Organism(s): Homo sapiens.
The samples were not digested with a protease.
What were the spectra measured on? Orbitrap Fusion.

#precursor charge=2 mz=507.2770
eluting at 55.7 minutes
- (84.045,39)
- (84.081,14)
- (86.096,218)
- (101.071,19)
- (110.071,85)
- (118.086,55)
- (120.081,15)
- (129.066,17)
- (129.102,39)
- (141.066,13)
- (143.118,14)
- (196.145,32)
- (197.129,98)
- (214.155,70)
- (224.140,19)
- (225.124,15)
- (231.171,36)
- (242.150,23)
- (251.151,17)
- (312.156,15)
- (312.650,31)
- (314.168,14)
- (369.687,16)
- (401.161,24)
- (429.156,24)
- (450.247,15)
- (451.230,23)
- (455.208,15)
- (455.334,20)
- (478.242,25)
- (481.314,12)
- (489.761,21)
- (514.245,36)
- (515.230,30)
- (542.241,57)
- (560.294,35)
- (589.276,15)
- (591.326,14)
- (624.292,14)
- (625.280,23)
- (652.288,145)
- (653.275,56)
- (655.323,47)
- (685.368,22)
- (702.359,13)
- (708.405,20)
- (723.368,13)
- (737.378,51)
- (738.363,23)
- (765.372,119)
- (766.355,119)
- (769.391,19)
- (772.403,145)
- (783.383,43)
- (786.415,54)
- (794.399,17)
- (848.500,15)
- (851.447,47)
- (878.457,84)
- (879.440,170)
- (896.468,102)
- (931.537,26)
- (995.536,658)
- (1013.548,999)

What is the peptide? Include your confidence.
QLSGM(+15.99)HLLV
Match confidence: 0.99

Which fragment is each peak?
- precursor+, 1013.55
- imm L/I, 86.10
- b8-NH3+, 879.44
- b6-H2O+, 652.29
- y7+, 772.40
- b7-NH3+, 766.36
- b7-H2O+, 765.37
- b8+, 896.47
- imm H, 110.07
- b8-H2O+, 878.46
- a2+, 214.16
- b6-NH3+, 653.28
- y1+, 118.09
- b7+, 783.38
- imm Q-NH3, 84.05
- y2+, 231.17
- b5-H2O+, 515.23
- int. SGM(+15.99)H, 429.16
- b2+, 242.15
- y6+, 685.37
- y7-CH4SO+, 708.41
- b2-H2O+, 224.14
- a1+, 101.07
- int. GM(+15.99)HL, 455.21
- b3-NH3+, 312.16
- b2-NH3+, 225.12
- y4+, 481.31